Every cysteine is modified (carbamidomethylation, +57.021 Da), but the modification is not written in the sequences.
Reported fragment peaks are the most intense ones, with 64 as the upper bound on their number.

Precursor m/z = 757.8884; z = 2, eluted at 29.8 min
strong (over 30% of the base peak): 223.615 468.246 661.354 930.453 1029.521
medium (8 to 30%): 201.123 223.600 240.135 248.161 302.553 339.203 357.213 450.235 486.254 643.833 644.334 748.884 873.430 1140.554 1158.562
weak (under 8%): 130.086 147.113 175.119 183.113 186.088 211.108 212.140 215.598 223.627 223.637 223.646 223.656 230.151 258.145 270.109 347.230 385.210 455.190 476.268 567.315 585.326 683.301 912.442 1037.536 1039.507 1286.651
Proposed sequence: EVKEVGPDGQEVTK
Estimated confidence: 99%
Not ruled out: none close
Modifications: none; Molecular formula: C64H107N17O25; Calculated mass: 1513.7624 Da; Species: Cajanus cajan; Neutral mass: 1513.762 Da; Stretches of unproven order: E1-V2, P7-D8, G9-Q10
Peaks accounted for: 130.086 = y1-NH3; 147.113 = y1; 186.088 = int. GQ; 201.123 = a2; 211.108 = b2-H2O; 230.151 = y2-H2O; 240.135 = int. KE-H2O; 248.161 = y2; 258.145 = int. KE; 270.109 = int. GPD; 339.203 = b3-H2O; 347.230 = y3; 357.213 = b3; 468.246 = b4-H2O; 476.268 = y4; 486.254 = b4; 567.315 = b5-H2O; 585.326 = b5; 643.833 = y12²⁺; 644.334 = y6-NH3; 661.354 = y6; 748.884 = precursor-H2O²⁺; 873.430 = y8; 912.442 = y9-H2O; 930.453 = y9; 1029.521 = y10; 1039.507 = b10; 1140.554 = y11-H2O; 1158.562 = y11; 1286.651 = y12

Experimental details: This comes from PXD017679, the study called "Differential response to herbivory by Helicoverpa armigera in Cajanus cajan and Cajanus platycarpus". organism=Cajanus cajan. Leaf proteomes of pod borer susceptible Cajanus cajan and resistant wild relative Cajanus platycarpus are compared after Helicoverpa armigera herbivory. The design likely includes control and herbivore-fed leaves at time points such as 96 h. Sample details: material: leaf. The digest was prepared with trypsin. Data acquired on Q Exactive HF.